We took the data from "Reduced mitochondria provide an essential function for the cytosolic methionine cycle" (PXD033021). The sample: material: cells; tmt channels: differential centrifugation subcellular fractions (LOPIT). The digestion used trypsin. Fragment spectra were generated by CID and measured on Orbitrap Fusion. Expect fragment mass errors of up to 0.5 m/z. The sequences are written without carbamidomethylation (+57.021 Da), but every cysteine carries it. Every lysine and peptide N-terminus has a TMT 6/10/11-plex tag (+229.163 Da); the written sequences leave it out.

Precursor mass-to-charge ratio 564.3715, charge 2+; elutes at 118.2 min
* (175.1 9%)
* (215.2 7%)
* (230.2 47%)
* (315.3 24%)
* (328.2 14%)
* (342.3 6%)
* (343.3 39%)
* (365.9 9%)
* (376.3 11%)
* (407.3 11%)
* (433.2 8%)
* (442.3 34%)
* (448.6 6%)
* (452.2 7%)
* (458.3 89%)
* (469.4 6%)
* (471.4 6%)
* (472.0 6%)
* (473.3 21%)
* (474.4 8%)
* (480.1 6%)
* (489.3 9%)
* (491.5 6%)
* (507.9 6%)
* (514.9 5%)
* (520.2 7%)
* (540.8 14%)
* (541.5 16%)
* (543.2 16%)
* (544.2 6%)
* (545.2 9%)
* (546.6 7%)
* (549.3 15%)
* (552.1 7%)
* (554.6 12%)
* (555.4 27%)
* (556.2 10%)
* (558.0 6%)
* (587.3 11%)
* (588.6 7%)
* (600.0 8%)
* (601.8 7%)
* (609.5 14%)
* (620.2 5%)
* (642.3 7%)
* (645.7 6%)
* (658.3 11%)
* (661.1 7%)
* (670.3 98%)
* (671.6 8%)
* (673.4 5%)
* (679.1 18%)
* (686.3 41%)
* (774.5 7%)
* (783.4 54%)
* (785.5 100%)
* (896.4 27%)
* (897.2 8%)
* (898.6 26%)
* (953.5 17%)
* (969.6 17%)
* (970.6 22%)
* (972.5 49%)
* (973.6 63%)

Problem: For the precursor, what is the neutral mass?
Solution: Evaluating 2 × (m/z − 1.00728) gives 1126.728 Da.

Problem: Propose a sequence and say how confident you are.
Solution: IVVELLGR, firm

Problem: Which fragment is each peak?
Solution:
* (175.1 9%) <y1>
* (215.2 7%) <?>
* (230.2 47%) <?>
* (315.3 24%) <a1>
* (328.2 14%) <y3-NH3>
* (342.3 6%) <?>
* (343.3 39%) <b1>
* (365.9 9%) <?>
* (376.3 11%) <?>
* (407.3 11%) <?>
* (433.2 8%) <?>
* (442.3 34%) <b2>
* (448.6 6%) <?>
* (452.2 7%) <?>
* (458.3 89%) <y4>
* (469.4 6%) <?>
* (471.4 6%) <?>
* (472.0 6%) <?>
* (473.3 21%) <?>
* (474.4 8%) <?>
* (480.1 6%) <?>
* (489.3 9%) <?>
* (491.5 6%) <?>
* (507.9 6%) <?>
* (514.9 5%) <?>
* (520.2 7%) <?>
* (540.8 14%) <?>
* (541.5 16%) <b3>
* (543.2 16%) <?>
* (544.2 6%) <?>
* (545.2 9%) <?>
* (546.6 7%) <?>
* (549.3 15%) <?>
* (552.1 7%) <?>
* (554.6 12%) <?>
* (555.4 27%) <precursor-H2O 2+>
* (556.2 10%) <?>
* (558.0 6%) <?>
* (587.3 11%) <y5>
* (588.6 7%) <?>
* (600.0 8%) <?>
* (601.8 7%) <?>
* (609.5 14%) <?>
* (620.2 5%) <?>
* (642.3 7%) <a4>
* (645.7 6%) <?>
* (658.3 11%) <?>
* (661.1 7%) <?>
* (670.3 98%) <b4>
* (671.6 8%) <?>
* (673.4 5%) <?>
* (679.1 18%) <?>
* (686.3 41%) <y6>
* (774.5 7%) <?>
* (783.4 54%) <b5>
* (785.5 100%) <y7>
* (896.4 27%) <b6>
* (897.2 8%) <?>
* (898.6 26%) <?>
* (953.5 17%) <b7>
* (969.6 17%) <?>
* (970.6 22%) <?>
* (972.5 49%) <?>
* (973.6 63%) <?>

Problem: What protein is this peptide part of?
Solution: 40S ribosomal protein S15a (PAPYR_7489, A0ABQ8UJZ8), residues 61 to 68.